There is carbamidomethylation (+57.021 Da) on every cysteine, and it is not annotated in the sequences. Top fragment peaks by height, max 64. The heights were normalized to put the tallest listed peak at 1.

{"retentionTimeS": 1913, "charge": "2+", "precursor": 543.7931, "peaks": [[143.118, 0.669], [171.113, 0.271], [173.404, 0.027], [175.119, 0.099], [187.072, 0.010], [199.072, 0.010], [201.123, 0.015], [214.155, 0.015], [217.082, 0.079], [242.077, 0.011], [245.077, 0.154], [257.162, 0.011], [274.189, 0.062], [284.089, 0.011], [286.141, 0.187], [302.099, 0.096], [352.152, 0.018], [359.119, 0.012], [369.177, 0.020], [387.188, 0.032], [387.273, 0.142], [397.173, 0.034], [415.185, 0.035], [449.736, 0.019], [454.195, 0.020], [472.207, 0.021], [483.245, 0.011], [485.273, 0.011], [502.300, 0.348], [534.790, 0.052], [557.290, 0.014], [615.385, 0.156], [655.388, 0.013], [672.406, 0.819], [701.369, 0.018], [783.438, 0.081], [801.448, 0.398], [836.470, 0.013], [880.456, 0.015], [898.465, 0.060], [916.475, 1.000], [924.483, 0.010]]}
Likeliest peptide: GLDEGIDLVR
Confidence: 0.99
Alternative assignments: n/a
Bonds covered: 8 of 9
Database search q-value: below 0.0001
Species: Ferrimicrobium acidiphilum
Measured neutral mass: 1085.572 Da
Order taken from the database: G1-L2
Fragment matches:
175.12,y1
274.19,y2
387.27,y3
502.30,y4
615.39,y5
672.41,y6
801.45,y7
916.48,y8
171.11,b2
286.14,b3
415.19,b4
472.21,b5
257.16,y2-NH3
485.27,y4-NH3
783.44,y7-H2O
898.47,y8-H2O
449.74,y8-H2O 2+
397.17,b4-H2O
454.20,b5-H2O
143.12,a2
387.19,a4
534.79,precursor-H2O 2+
187.07,internal-EG
217.08,internal-DE-CO
245.08,internal-DE
284.09,internal-DEG-H2O
302.10,internal-DEG

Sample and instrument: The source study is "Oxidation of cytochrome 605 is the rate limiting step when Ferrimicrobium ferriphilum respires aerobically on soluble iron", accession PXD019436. Organism: Ferrimicrobium acidiphilum DSM 19497. Recorded for this sample: strain: DSM 19497; material: cells. Digested with trypsin. Spectra from Orbitrap Fusion, fragmentation method HCD.